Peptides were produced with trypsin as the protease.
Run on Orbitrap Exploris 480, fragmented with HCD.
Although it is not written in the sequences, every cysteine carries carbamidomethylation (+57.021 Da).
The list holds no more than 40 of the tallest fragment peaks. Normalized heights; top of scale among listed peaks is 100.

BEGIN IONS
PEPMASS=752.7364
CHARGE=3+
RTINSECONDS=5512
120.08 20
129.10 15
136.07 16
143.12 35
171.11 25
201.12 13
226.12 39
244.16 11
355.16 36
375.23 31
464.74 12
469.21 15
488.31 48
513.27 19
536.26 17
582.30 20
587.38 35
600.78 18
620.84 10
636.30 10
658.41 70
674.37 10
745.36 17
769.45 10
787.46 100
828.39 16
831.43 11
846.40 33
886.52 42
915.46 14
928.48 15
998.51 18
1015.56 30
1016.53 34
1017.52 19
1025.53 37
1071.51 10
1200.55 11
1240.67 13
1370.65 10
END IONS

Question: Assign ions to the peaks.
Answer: {"y3+ +SRL": 375.23, "y4+ +I": 488.31, "y5+ +V": 587.38, "y6+ +A": 658.41, "y7+ +E": 787.46, "y8+ +V": 886.52, "y9+ +E": 1015.56, "y11+ +PQ": 1240.67, "y11++": 620.84, "b2+ +VA": 171.11, "b8+": 915.46, "b12+": 1370.65, "y7-H2O+": 769.45, "b9-H2O+": 998.51, "a2+": 143.12, "int IS": 201.12, "int PQ": 226.12, "int PQE": 355.16, "int PAYH": 469.21, "int PAYHL": 582.30, "int PAYHLY": 745.36, "Imm-Y": 136.07}

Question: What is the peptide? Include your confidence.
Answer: VAPAYHLYTPQEVEAVISRL (confidence 0.99)

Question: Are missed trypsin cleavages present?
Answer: Missed cleavages: 1; C-terminal to R19.

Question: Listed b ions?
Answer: b2, b8 and b12.

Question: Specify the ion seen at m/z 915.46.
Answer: Peak m/z 915.46 -> b8+: the first 8 residues (VAPAYHLY), charge 1+.